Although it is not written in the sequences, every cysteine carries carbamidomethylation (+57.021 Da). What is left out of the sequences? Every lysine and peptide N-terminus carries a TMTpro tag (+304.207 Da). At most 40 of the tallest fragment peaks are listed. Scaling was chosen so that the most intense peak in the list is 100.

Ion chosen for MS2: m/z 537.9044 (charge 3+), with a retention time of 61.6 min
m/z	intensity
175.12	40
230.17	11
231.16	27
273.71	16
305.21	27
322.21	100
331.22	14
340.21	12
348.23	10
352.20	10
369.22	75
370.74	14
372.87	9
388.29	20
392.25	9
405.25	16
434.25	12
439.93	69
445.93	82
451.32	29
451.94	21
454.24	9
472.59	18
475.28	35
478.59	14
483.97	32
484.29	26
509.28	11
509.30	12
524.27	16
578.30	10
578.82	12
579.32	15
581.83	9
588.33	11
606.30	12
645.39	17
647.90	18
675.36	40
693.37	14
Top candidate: RLS[Phospho]PS[Phospho]AS[Phospho]PPR
Estimated confidence: 95%
Theoretical neutral mass: 1610.6945 Da
Precursor error: -1.9 ppm
Matched intensity: 33%
Backbone bonds with an ion: 3 of 9
Protein match: Serine/arginine repetitive matrix protein 1 (SRRM1, Q8IYB3)
Taxon: Homo sapiens
Neutral mass: 1610.691 Da
Residues whose order the peaks leave open: L2-S7
Marked peaks: 175.12 [y1], 231.16 [b1²⁺], 305.21 [cleaved tag], 322.21 [b3-H3PO4²⁺], 352.20 [y3-NH3], 369.22 [y3], 370.74 [b4-H3PO4²⁺], 454.24 [b5-H3PO4²⁺], 509.28 [y5-H3PO4]

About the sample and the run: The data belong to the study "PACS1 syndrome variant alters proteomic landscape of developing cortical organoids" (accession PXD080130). Derived from Homo sapiens. Sample details: material: cortical organoids. Digestion protease: trypsin. Measured on Orbitrap Fusion Lumos (HCD).